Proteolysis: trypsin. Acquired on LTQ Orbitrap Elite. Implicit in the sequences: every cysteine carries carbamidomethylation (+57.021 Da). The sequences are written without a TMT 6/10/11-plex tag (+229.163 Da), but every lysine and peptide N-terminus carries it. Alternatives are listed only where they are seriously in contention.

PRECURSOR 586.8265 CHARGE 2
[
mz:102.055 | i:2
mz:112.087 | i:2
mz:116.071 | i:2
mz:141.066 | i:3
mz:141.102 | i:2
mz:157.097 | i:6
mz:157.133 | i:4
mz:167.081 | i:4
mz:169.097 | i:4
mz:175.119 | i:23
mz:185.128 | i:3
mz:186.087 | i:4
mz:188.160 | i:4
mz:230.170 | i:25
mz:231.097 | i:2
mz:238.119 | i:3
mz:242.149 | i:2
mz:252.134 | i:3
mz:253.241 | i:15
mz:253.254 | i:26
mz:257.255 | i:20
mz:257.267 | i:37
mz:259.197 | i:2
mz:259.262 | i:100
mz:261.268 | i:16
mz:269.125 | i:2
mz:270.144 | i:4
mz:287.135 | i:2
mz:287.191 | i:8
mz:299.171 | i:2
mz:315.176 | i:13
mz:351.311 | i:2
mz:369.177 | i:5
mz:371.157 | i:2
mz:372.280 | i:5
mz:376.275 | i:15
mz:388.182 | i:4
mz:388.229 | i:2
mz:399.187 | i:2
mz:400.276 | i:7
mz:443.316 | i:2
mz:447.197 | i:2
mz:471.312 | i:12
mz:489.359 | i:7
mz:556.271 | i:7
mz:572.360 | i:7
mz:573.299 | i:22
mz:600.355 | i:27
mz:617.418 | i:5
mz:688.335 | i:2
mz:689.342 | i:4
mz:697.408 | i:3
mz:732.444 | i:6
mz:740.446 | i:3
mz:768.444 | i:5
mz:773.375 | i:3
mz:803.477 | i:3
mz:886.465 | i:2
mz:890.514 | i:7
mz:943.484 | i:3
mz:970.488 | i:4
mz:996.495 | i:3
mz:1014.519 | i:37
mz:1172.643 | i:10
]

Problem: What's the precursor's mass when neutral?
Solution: 1171.638 Da, obtained as 2 × (m/z − 1.00728).

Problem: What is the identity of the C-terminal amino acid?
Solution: Arginine (R)

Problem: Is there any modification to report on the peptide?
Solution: No, nothing to report.

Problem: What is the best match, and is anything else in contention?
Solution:
1) GLAEPATER (confidence 0.99)

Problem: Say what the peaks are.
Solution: 175.119 (y1); 573.299 (y5); 773.375 (y7); 886.465 (y8); 287.191 (b1); 400.276 (b2); 471.312 (b3); 600.355 (b4); 697.408 (b5); 768.444 (b6); 287.135 (y2-NH3); 388.182 (y3-NH3); 556.271 (y5-NH3); 259.197 (a1); 372.280 (a2); 443.316 (a3); 572.360 (a4); 740.446 (a6); 1172.643 (precursor); 252.134 (internal PAT-H2O); 270.144 (internal PAT); 369.177 (internal AEPA); 399.187 (internal EPAT); 102.055 (imm(E)); 112.087 (imm(R-NH3)); 230.170 (cleaved tag)

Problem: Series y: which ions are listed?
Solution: y1, y5, y7 and y8.

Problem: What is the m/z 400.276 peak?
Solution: The peak at m/z 400.276 is b2: the first 2 residues (GL), charge 1+.

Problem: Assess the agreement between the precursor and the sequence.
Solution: The error is -1.3 ppm, given a calculated m/z of 586.8273.

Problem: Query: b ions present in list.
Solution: b1, b2, b3, b4, b5 and b6.